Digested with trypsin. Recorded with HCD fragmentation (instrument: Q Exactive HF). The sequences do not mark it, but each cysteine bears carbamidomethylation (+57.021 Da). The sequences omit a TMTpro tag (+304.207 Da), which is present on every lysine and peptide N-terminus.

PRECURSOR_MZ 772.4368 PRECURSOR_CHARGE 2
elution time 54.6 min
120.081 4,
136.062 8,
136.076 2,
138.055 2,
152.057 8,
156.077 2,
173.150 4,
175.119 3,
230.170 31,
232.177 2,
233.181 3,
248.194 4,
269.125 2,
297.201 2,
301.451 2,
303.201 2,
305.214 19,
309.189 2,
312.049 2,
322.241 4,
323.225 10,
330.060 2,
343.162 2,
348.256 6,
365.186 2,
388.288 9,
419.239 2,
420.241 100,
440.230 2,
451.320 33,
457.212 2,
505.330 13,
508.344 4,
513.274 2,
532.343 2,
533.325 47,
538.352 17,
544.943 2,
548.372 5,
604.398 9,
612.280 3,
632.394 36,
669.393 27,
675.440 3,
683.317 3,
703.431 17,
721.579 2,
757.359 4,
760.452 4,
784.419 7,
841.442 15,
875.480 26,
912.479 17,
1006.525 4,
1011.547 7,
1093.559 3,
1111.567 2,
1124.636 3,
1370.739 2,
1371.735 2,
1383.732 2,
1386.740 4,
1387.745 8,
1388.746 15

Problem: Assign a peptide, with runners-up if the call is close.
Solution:
1. DIVAGDMSK (high, 99%)

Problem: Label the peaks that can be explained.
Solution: b1 = 420.241, b2 = 533.325, b3 = 632.394, y1 = 451.320, y3 = 669.393, b6 = 875.480, whole tag = 305.214, y2 = 538.352, b4 = 703.431, y6 = 912.479, y5 = 841.442, a2 = 505.330, a3 = 604.398, y7 = 1011.547, y4 = 784.419, b5 = 760.452, b7 = 1006.525, y8 = 1124.636, a4 = 675.440, b8 = 1093.559, int(VAGD) = 343.162

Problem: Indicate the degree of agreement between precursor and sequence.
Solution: Since the calculated m/z is 772.4359, the error works out to +1.1 ppm.